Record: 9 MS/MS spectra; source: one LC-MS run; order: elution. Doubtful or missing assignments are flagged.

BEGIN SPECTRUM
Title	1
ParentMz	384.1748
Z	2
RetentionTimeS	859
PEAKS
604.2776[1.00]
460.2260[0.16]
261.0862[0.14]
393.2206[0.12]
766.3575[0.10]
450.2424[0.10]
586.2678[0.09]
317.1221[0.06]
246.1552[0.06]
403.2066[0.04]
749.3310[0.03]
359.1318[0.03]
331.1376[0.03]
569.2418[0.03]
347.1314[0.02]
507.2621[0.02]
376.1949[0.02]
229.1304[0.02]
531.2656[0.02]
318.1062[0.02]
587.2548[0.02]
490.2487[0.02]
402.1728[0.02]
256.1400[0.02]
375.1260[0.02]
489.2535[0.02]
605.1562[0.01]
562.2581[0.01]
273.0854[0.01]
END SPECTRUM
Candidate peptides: {"YN(-nh3)GGFAR": 0.75, "anything else": 0.25}
Neutral mass: 766.335 Da
Peak assignments:
- y2-NH3, 229.1304
- y2, 246.1552
- b2, 261.0862
- b3, 318.1062
- a4, 347.1314
- N(-nh3)GGF internal, 359.1318
- b4, 375.1260
- y3-NH3, 376.1949
- y3, 393.2206
- y4, 450.2424
- y5, 507.2621
- y6-NH3, 587.2548
- y6, 604.2776

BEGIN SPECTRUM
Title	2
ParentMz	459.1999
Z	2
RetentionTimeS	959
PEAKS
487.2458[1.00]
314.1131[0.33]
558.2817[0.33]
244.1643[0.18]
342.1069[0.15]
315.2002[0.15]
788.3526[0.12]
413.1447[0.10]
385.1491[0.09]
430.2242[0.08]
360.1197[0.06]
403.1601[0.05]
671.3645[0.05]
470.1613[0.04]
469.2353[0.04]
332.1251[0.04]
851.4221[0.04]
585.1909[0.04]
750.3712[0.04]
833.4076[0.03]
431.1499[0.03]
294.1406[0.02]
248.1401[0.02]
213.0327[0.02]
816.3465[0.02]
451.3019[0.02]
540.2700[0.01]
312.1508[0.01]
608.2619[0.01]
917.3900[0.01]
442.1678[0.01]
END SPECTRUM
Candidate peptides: unidentified
Neutral mass: 916.385 Da

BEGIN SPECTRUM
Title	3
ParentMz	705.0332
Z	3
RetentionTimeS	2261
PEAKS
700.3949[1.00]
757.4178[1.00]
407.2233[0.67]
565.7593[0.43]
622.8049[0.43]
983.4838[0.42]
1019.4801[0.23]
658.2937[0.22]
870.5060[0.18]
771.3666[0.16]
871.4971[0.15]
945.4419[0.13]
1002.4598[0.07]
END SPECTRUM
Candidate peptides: {"DRGPTMLSSGQLIGPPVPYK": 0.90}
Elemental formula: C94H153N25O28S | Precursor error: -12.3 ppm | Intensity explained: 76% | Bond coverage: 9 of 19 | Protein: Laccase BP76 (A0A0S3AND7) | Position in protein: 254-273 | Neutral mass: 2112.078 Da
Peak assignments:
- y3, 407.2233
- b11^2, 565.7593
- b6, 658.2937
- y6, 700.3949
- y7, 757.4178
- b7, 771.3666
- y8, 870.5060
- b9, 945.4419
- b10, 1002.4598

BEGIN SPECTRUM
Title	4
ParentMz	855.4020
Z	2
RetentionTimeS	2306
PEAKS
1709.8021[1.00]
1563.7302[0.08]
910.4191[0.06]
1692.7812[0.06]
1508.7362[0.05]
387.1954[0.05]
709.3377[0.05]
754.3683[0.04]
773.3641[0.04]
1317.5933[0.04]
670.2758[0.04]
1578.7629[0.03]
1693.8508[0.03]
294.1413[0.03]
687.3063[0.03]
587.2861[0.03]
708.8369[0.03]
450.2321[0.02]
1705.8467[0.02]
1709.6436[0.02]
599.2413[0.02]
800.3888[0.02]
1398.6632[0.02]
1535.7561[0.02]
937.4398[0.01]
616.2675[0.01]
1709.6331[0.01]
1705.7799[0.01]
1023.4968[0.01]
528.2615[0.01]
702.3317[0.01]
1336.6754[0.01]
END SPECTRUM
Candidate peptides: {"MAGNELAIHWHGVFQ": 0.99}
Elemental formula: C78H112N22O20S | Precursor error: -14.6 ppm | Intensity explained: 82% | Bond coverage: 12 of 14 | Protein: Laccase BP76 (A0A0S3AND7) | Position in protein: 130-144 | Neutral mass: 1708.789 Da
Peak assignments:
- y2, 294.1413
- y4, 450.2321
- y5, 587.2861
- b6-NH3, 599.2413
- b6, 616.2675
- b7-NH3, 670.2758
- b7, 687.3063
- b13^2, 708.8369
- y13^2, 754.3683
- y6, 773.3641
- b8, 800.3888
- y7, 910.4191
- b9, 937.4398
- y8, 1023.4968
- b12, 1317.5933
- y11, 1336.6754
- b13-H2O, 1398.6632
- b14, 1563.7302
- y14, 1578.7629
- prec, 1709.8021

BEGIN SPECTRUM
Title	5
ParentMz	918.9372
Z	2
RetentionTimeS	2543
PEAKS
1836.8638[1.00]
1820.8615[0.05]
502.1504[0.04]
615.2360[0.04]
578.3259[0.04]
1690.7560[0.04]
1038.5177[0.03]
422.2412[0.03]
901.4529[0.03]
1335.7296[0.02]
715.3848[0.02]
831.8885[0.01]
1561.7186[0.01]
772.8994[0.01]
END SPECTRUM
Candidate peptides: {"M(ox)AGN(-nh3)ELAIHWHGVFQK": 0.70, "anything else": 0.30}
Neutral mass: 1835.860 Da
Peak assignments:
- y3, 422.2412
- b5, 502.1504
- y5, 578.3259
- b6, 615.2360
- y6, 715.3848
- y13-NH3^2, 772.8994
- y7, 901.4529
- y8, 1038.5177
- y11, 1335.7296
- b15, 1690.7560
- prec, 1836.8638

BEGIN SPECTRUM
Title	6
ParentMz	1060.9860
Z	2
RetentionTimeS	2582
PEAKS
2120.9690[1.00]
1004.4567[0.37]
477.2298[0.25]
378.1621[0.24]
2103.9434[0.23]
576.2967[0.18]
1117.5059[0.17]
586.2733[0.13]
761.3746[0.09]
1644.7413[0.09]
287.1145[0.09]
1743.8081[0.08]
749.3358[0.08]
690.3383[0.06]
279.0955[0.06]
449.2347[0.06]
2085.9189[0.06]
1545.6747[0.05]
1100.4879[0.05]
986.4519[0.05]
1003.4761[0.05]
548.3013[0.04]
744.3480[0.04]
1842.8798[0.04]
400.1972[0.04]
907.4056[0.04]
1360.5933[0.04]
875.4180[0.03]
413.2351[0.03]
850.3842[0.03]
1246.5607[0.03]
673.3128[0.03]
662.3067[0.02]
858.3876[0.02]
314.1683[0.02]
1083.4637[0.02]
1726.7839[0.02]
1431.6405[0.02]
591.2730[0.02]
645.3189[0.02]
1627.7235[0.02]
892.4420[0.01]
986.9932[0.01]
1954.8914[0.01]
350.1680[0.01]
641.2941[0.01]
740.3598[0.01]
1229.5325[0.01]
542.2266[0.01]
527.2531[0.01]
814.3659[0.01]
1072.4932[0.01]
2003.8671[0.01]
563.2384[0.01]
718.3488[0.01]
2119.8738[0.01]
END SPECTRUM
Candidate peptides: {"YDVVVNANQNPGTYWIHM": 0.99}
Elemental formula: C96H137N25O28S | Precursor error: -9.9 ppm | Intensity explained: 88% | Bond coverage: 16 of 17 | Protein: Laccase BP76 (A0A0S3AND7) | Position in protein: 332-349 | Neutral mass: 2119.957 Da
Peak assignments:
- b2, 279.0955
- y2, 287.1145
- DVV internal, 314.1683
- a3, 350.1680
- b3, 378.1621
- y3, 400.1972
- DVVV internal, 413.2351
- a4, 449.2347
- b4, 477.2298
- a5, 548.3013
- b5, 576.2967
- y4, 586.2733
- b6-NH3, 673.3128
- b6, 690.3383
- PGTYWI internal, 718.3488
- b7-NH3, 744.3480
- y5, 749.3358
- b7, 761.3746
- y14-NH3^2, 814.3659
- y6, 850.3842
- b8-NH3, 858.3876
- b8, 875.4180
- y7, 907.4056
- b17^2, 986.4519
- b9, 1003.4761
- y8, 1004.4567
- b10-NH3, 1100.4879
- b10, 1117.5059
- y10-NH3, 1229.5325
- y10, 1246.5607
- y11, 1360.5933
- y12, 1431.6405
- y13, 1545.6747
- y14-NH3, 1627.7235
- y14, 1644.7413
- y15-NH3, 1726.7839
- y15, 1743.8081
- y16, 1842.8798
- b17-NH3, 1954.8914
- prec, 2120.9690

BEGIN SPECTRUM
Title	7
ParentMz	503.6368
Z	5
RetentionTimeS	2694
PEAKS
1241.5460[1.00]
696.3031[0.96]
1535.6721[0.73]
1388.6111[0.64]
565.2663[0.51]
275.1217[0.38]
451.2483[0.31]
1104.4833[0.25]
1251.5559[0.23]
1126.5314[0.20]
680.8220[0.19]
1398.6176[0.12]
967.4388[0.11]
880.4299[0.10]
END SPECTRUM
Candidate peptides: {"HHPFHLHGYDFFVIAMDQFR": 0.90}
Elemental formula: C120H160N32O27S | Precursor error: -14.9 ppm | Intensity explained: 79% | Bond coverage: 8 of 19 | Protein: Laccase BP76 (A0A0S3AND7) | Position in protein: 542-561 | Neutral mass: 2513.148 Da
Peak assignments:
- b2, 275.1217
- y4, 565.2663
- y5, 696.3031
- y7, 880.4299
- b9, 1126.5314
- b10, 1241.5460
- b11, 1388.6111
- b12, 1535.6721

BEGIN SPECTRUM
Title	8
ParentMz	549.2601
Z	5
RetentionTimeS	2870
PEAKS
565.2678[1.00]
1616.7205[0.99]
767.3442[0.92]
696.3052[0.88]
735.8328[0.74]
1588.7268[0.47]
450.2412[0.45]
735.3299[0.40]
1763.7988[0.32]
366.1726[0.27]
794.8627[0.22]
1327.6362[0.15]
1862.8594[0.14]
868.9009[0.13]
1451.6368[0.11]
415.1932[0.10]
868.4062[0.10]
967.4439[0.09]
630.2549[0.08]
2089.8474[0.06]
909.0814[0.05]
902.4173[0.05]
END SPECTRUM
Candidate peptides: {"DLHHPFHLHGYDFFVIAMDQFR": 0.90}
Elemental formula: C130H176N34O31S | Precursor error: -11.7 ppm | Intensity explained: 77% | Bond coverage: 9 of 21 | Protein: Laccase BP76 (A0A0S3AND7) | Position in protein: 540-561 | Neutral mass: 2741.264 Da
Peak assignments:
- b3, 366.1726
- y3, 450.2412
- y4, 565.2678
- y5, 696.3052
- b12^2, 735.3299
- y6, 767.3442
- b12-H2O, 1451.6368
- a13, 1588.7268
- b13, 1616.7205
- b14, 1763.7988
- b15, 1862.8594

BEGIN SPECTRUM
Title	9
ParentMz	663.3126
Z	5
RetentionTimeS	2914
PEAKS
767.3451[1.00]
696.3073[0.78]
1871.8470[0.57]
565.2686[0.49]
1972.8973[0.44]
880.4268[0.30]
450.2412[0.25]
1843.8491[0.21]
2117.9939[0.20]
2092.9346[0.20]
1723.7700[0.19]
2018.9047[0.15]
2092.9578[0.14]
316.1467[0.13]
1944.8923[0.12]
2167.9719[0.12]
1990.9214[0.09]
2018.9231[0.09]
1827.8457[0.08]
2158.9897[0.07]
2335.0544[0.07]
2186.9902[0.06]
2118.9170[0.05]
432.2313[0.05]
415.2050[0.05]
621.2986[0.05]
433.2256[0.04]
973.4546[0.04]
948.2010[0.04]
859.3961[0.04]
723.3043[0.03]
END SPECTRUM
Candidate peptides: {"DVTPASDLHHPFHLHGYDFFVIAMDQFR": 0.90}
Elemental formula: C154H214N40O41S | Precursor error: -10.4 ppm | Intensity explained: 51% | Bond coverage: 7 of 27 | Protein: Laccase BP76 (A0A0S3AND7) | Position in protein: 534-561 | Neutral mass: 3311.527 Da
Peak assignments:
- b3, 316.1467
- y3-H2O, 432.2313
- y3, 450.2412
- y4, 565.2686
- y5, 696.3073
- y6, 767.3451
- y7, 880.4268
- a19, 2158.9897
- b19, 2186.9902

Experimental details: The sample derives from Neocapritermes taracua. Recorded for this sample: material: purified blue laccase BP76 protein; extract: LysC and trypsin digest. Proteins were subjected to digestion with trypsin. Instrument = timsTOF SCP.